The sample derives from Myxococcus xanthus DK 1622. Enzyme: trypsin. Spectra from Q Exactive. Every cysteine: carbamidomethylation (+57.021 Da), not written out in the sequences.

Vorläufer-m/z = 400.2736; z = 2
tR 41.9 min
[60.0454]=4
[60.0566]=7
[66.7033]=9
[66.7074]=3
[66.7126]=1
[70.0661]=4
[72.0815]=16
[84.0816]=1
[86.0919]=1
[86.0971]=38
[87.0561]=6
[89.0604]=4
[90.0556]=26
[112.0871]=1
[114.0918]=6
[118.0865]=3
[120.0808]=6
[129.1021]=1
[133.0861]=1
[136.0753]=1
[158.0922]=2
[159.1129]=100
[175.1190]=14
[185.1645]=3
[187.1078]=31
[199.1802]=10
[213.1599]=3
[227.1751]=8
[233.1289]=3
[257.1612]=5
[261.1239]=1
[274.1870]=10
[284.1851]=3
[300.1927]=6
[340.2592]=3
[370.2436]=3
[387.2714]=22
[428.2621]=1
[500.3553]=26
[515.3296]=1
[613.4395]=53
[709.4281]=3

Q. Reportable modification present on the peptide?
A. No, none.

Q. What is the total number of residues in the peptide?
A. Residues: 7.

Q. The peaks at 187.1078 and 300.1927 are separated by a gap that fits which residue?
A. The spacing of 113.0849 matches leucine or isoleucine (L/I), whose residue mass is 113.0841.

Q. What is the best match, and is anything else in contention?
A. SVLLLVR
How sure: 0.99

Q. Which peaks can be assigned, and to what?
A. 175.12 is y1, 274.19 is y2, 387.27 is y3, 500.36 is y4, 613.44 is y5, 187.11 is b2, 300.19 is b3, 158.09 is y1-NH3, 257.16 is y2-NH3, 370.24 is y3-NH3, 60.05 is a1, 159.11 is a2, 185.16 is int. VL-CO, 199.18 is int. LL-CO, 213.16 is int. VL, 227.18 is int. LL, 340.26 is int. LLL, 72.08 is Imm-V, 86.10 is Imm-L/I, 112.09 is Imm-R-NH3